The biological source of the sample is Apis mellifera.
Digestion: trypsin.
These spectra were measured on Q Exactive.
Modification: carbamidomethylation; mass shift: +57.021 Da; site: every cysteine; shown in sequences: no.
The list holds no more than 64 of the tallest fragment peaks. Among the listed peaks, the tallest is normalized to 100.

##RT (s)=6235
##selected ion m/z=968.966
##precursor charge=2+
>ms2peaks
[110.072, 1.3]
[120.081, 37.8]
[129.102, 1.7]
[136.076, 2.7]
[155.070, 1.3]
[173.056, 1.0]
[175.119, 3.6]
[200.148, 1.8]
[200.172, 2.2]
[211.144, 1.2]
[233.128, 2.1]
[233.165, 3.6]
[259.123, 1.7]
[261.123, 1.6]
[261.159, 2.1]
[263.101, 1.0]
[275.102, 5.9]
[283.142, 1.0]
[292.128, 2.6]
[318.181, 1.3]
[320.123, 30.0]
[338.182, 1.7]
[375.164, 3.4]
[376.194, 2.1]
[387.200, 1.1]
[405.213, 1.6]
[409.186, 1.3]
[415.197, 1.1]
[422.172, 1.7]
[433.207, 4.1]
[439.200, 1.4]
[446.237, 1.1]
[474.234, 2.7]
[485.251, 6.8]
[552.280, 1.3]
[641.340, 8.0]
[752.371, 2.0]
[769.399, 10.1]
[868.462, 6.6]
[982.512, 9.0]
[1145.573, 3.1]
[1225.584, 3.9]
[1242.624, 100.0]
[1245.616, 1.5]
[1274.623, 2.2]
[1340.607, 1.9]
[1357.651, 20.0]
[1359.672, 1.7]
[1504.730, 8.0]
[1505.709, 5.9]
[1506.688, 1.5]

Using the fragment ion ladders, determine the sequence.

The precursor has m/z 968.966 and charge 2+, which gives a neutral mass of 1935.917 Da.

The y series goes from the C-terminus, and its starting value is water plus a proton (19.018):
y1 175.119: +156.101 = R
y2 338.182: +163.063 = Y
y3 485.251: +147.069 = F
y? 641.340: +156.089 = a gap consistent with R, or G + V
y? 769.399: +128.059 = Q
y? 868.462: +99.063 = V
y? 982.512: +114.050 = N
y? 1145.573: +163.061 = Y
y? 1242.624: +97.051 = P
y? 1357.651: +115.027 = D
y? 1504.730: +147.079 = F
MH+ exceeds the last y ion by 432.19, corresponding to a gap, not read here

b ions: N-terminus first, starting mass one proton (1.007):
b2 173.056: +172.049 = a gap consistent with D + G
b3 320.123: +147.067 = F
b4 433.207: +113.084 = L/I

Result: [gap 172.049]FLFDPYNVQ[gap 156.089]FYR, incomplete where a mass is shown. I and L are not distinguished.

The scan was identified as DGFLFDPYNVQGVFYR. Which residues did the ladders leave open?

172.049 Da is DG, whose residues add up to 172.048.
156.089 Da is GV, whose residues add up to 156.090.
The peptide's calculated mass is 1935.916 Da.

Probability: 0.99
Fragment annotation:
ion	m/z
y10	1242.624
imm. F	120.081
b3	320.123
y11	1357.651
y6	769.399
y8	982.512
y5	641.340
y12	1504.730
y3	485.251
y7	868.462
b4	433.207
int FL-28	233.165
y1	175.119
int PYN	375.164
y9	1145.573
int PYNV	474.234
imm. Y	136.076
a3	292.128
int PY-28	233.128
int FL	261.159
y6-17	752.371
y2	338.182
a4	405.213
int PY	261.123
int GFL	318.181
b4-18	415.197
int FD	263.101
b2	173.056